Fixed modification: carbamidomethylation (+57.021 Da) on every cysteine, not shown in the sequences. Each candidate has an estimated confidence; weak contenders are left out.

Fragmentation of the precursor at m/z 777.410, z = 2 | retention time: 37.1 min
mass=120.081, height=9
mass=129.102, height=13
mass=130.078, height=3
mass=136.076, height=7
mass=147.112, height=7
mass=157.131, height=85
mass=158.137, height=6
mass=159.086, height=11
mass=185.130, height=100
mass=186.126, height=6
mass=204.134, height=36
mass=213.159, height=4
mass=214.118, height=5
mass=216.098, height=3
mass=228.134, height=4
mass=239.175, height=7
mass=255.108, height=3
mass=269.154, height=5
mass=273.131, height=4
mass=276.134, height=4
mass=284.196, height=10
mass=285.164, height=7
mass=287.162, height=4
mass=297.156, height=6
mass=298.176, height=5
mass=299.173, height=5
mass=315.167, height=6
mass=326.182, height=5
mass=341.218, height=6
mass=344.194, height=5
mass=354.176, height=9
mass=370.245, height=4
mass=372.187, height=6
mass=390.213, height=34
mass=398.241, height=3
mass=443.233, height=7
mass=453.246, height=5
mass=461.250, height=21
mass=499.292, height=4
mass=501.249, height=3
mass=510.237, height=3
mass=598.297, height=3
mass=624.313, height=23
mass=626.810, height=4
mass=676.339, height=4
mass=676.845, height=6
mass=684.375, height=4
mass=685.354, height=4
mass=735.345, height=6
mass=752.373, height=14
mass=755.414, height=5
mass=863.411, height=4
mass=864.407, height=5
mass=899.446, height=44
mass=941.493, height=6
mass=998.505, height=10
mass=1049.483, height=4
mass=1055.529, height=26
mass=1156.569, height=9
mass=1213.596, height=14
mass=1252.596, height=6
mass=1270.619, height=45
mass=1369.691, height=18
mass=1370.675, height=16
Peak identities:
185.130,b2
157.131,a2
1270.619,y12
899.446,y7
204.134,y2
390.213,y3
1055.529,y9
624.313,y5
461.250,y4
1369.691,y13
1213.596,y11
752.373,y6
129.102,y1-H2O
284.196,b3
998.505,y8
1156.569,y10
120.081,Imm-F
147.112,y1
136.076,Imm-Y
341.218,b4
735.345,y6-NH3
315.167,int(VGGT)
1252.596,y12-H2O
676.845,y13-H2O^2+ iso1
214.118,int(VGG)
676.339,y13-H2O^2+
626.810,y12-H2O^2+
276.134,int(FQ)
685.354,y13^2+
370.245,a5
499.292,b6
213.159,int(IV)
216.098,int(GGT)
398.241,b5
510.237,int(FQYA)
598.297,y11-H2O^2+
Proposed sequence: AIVGGTGVFQYAWGK
Posterior probability: 0.99
Competing matches: nothing close
Modifications: none
Molecular formula: C74H108N18O19
Calculated monoisotopic mass: 1552.8038 Da
Measured neutral mass: 1552.805 Da

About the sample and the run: The specimen is from Musa AAB Group. Sample details: material: fruit pulp; extract: phenol extraction, ammonium acetate precipitation, tryptic digest. Digestion enzyme: trypsin. Spectra from Q Exactive.